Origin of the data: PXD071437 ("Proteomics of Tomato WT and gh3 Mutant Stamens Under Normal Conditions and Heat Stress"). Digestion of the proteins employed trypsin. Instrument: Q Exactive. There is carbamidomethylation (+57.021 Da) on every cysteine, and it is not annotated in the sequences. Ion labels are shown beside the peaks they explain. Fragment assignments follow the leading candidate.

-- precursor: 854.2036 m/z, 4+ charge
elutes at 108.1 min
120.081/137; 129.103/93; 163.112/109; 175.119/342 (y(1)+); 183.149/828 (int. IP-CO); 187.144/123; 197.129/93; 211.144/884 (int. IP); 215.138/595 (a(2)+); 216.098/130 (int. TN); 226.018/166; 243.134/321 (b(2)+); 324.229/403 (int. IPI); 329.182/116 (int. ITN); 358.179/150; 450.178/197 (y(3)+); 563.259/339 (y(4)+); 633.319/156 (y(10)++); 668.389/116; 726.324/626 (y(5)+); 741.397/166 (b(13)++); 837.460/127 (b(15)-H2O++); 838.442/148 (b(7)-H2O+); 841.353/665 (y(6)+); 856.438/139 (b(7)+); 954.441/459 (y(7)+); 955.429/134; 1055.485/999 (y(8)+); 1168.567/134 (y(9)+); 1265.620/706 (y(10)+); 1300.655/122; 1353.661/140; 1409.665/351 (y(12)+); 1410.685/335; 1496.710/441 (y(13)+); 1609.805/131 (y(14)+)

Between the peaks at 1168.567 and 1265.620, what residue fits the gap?
The residue mass of proline (P) is 97.053, which matches the gap of 97.053.

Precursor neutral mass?
3412.785 Da. Working: subtract the proton mass 1.00728 from the m/z, then multiply by 4.

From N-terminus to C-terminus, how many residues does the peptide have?
30 amino acid residues.

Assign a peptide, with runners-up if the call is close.
EIIEKENPSITNIPILLSGSPITLDYLCDR (0.99)

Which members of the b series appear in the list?
b2, b7 and b13.

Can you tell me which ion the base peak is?
The signal at m/z 1055.485 is annotated y(8)+: the last 8 residues (TLDYLCDR), charge 1+.

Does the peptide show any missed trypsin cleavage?
Number missed: 1, directly after K5.

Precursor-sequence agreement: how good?
Theory gives m/z 854.2023; the error is then +1.6 ppm.